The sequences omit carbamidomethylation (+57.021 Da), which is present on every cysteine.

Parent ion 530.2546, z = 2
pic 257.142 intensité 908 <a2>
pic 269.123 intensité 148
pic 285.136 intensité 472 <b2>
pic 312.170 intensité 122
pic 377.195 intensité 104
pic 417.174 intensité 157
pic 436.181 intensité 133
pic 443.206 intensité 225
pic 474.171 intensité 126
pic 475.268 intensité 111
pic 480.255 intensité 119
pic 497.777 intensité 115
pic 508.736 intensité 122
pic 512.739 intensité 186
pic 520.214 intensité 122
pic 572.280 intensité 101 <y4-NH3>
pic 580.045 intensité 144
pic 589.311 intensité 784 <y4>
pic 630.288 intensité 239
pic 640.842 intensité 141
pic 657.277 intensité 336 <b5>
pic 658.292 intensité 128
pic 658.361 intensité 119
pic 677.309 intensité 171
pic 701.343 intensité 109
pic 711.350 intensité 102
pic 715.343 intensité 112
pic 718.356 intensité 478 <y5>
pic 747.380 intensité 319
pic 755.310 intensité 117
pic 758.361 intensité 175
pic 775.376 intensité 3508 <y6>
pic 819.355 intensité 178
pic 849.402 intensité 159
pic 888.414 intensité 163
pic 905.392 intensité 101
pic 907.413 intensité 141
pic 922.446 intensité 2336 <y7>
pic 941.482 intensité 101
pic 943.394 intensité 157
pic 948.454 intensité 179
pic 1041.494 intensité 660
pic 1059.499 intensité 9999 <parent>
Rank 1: HFGEWVER - 99%
PTMs: none
Chemical formula: C49H66N14O13
Intensity explained: 77%
Cleavages seen: 5 of 7
Protein match: Glutamate dehydrogenase (SAMN05444388_109105, A0A1M5S2S7)
Location: 96-103
Species: Flavobacterium johnsoniae
Measured neutral mass: 1058.495 Da

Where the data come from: Species sampled: Flavobacterium johnsoniae. Outer membrane fractions of Flavobacterium johnsoniae wild type and lolA1 or lolB1 deletion strains grown in rich CYE medium were compared by label-free proteomics. The aim was to see which outer membrane proteins and lipoproteins, especially gliding and Type IX secretion components, depend on LolA1 and LolB1. The proteins were cleaved with trypsin. MS/MS acquired on timsTOF Pro.